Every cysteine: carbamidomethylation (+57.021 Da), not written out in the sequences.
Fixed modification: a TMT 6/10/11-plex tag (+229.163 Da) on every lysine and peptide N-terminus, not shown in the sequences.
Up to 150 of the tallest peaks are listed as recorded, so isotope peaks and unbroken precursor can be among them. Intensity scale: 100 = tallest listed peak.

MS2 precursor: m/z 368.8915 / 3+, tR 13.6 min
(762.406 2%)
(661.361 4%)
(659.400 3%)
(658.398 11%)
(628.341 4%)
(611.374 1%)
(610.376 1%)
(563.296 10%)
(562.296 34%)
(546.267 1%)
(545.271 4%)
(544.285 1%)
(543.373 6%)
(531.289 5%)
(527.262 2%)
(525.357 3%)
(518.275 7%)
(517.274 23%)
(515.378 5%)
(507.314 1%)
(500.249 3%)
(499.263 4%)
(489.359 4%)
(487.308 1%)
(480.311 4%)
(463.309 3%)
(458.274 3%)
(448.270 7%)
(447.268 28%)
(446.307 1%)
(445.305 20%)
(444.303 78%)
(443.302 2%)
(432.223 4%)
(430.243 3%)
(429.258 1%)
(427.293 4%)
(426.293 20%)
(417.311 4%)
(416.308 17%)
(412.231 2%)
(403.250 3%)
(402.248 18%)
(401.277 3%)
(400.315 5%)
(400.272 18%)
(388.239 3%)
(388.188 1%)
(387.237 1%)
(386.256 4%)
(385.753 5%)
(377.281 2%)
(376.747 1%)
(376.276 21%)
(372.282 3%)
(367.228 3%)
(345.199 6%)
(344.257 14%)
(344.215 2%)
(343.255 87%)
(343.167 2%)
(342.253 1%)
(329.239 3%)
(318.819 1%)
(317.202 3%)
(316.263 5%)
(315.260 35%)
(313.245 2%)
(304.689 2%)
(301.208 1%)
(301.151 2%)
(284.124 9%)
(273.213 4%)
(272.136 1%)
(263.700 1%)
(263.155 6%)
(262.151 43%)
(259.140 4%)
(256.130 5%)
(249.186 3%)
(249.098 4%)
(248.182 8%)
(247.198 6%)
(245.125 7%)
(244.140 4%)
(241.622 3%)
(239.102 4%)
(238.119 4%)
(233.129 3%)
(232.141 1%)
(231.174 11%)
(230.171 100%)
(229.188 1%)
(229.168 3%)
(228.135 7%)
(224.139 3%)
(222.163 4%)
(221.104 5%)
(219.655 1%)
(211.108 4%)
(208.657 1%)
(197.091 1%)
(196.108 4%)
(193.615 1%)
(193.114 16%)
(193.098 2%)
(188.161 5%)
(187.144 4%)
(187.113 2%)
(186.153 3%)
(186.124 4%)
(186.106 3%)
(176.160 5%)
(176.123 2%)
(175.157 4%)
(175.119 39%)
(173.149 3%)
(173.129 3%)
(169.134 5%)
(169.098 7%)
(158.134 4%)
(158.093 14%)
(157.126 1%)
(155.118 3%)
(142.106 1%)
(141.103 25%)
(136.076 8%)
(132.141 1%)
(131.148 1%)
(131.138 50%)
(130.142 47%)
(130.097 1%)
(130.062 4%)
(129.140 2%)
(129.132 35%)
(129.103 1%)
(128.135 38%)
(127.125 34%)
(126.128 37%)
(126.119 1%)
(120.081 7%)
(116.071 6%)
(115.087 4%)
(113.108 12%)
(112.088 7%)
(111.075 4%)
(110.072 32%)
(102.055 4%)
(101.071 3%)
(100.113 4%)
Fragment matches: 175.119 y1 | 262.151 y2 | 562.296 y5 | 661.361 y6 | 762.406 y7 | 343.255 b1 | 444.303 b2 | 543.373 b3 | 158.093 y1-NH3 | 244.140 y2-H2O | 245.125 y2-NH3 | 430.243 y4-H2O | 544.285 y5-H2O | 545.271 y5-NH3 | 426.293 b2-H2O | 525.357 b3-H2O | 315.260 a1 | 416.308 a2 | 515.378 a3 | 301.151 int VNS | 112.088 imm R-NH3 | 230.171 intact tag | 126.119 reporter ion | 126.128 reporter ion | 127.125 reporter ion | 128.135 reporter ion | 129.132 reporter ion | 129.140 reporter ion | 130.142 reporter ion | 131.138 reporter ion | 131.148 reporter ion | 132.141 reporter ion iso1 | 176.123 y1 iso1 | 231.174 intact tag iso1 | 263.155 y2 iso1 | 316.263 a1 iso1 | 344.257 b1 iso1 | 417.311 a2 iso1 | 427.293 b2-H2O iso1 | 445.305 b2 iso1 | 446.307 b2 iso2 | 563.296 y5 iso1
Proposed peptides:
1. ITVNSVSR (prob. 95%)
Formula: C44[13C]4H86N13[15N]O15 | Precursor mass error: +2.3 ppm | Share of listed intensity explained: 61% | Cleavages seen: 5 of 7 | Source protein: Fc receptor-like protein 3 (FCRL3, Q96P31) | Protein positions: 149-156 | Species: Homo sapiens | Residues the ladder does not order: N4-V6

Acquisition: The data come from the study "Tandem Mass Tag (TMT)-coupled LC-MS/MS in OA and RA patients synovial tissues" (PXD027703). The sample originates from Homo sapiens. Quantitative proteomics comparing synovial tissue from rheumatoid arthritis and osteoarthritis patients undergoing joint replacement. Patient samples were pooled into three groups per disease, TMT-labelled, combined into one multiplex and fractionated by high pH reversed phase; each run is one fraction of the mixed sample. Sample conditions: run type: fraction series; material: synovial tissue; mixed groups: rheumatoid arthritis pools and osteoarthritis pools; extract: high pH reversed-phase peptide fraction. The protease here was trypsin. Acquisition details: instrument Q Exactive, fragmentation HCD.